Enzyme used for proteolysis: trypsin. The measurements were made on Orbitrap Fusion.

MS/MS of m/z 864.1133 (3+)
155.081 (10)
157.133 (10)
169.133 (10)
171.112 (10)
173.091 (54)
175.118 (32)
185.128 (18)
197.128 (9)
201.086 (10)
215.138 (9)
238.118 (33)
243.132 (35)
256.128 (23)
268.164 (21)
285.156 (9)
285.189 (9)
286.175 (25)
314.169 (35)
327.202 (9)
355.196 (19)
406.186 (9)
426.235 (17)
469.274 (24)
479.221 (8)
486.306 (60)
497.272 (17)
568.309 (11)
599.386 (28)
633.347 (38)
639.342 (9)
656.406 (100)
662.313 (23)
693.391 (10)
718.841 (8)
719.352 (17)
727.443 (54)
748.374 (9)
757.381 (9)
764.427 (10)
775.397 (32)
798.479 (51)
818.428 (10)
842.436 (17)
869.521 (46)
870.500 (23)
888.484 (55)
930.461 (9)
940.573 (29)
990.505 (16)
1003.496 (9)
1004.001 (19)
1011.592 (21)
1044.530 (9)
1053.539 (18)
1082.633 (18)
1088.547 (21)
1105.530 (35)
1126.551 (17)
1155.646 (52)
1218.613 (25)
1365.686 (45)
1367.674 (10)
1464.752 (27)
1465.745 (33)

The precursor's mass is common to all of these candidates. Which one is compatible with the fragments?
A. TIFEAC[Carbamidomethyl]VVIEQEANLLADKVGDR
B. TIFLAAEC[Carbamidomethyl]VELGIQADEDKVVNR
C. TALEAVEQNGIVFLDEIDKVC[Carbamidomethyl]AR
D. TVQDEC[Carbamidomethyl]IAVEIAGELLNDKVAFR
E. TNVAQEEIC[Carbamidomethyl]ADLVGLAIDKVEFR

TALEAVEQNGIVFLDEIDKVC[Carbamidomethyl]AR, choice C. Matched b and y ions per candidate: 2 for A, 2 for B, 14 for C, 1 for D and 1 for E.

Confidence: high, 99%
Peak annotations:
b2-H2O: 155.081
b2: 173.091
y1: 175.118
b3-H2O: 268.164
internal-NGI: 285.156
b3: 286.175
internal-ALE: 314.169
y3: 406.186
y5: 633.347
y6: 748.374
b8: 842.436
y16-NH3^2: 930.461
y8: 990.505
y17^2: 1003.496
y17^2 iso1: 1004.001
y18-NH3^2: 1044.530
y19^2: 1088.547
y9: 1105.530
y10: 1218.613
y11: 1365.686
y12: 1464.752
y12 iso1: 1465.745
Likely co-fragmented peptide: AAGIGYEIIPGIPSAVAAAAAAGIPLTR (3+), giving y4 486.306, y5 599.386, y6 656.406, b7 662.313, y7 727.443, b8 775.397, y8 798.479, y9 869.521, b9 888.484, y11 1011.592, y12 1082.633, b12 1155.646